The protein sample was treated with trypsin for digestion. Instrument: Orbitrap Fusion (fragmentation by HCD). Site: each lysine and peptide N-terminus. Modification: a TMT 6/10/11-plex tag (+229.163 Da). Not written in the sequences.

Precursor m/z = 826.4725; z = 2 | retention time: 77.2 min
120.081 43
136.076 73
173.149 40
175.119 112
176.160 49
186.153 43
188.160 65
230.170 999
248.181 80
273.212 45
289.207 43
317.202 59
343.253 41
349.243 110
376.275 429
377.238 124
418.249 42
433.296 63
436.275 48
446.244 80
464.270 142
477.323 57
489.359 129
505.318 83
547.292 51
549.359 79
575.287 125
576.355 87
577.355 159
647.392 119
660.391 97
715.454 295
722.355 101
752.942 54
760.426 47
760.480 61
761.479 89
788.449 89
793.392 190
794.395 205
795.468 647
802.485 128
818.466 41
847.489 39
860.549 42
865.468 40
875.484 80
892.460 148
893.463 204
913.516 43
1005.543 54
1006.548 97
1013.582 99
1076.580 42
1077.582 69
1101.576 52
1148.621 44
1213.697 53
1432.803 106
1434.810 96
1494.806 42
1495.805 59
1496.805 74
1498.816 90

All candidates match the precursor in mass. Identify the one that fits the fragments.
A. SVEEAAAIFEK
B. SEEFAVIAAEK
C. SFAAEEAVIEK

B

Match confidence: 99%
Interpreted peaks: F immonium 120.081, whole tag 230.170, a_1 289.207, b_1 317.202, y_1 376.275, a_2 418.249, b_2 446.244, y_2 505.318, a_3 547.292, b_3 575.287, y_3 576.355, y_4 647.392, b_4 722.355, y_5 760.480, b_5 793.392, b_6 892.460, b_7 1005.543, b_8 1076.580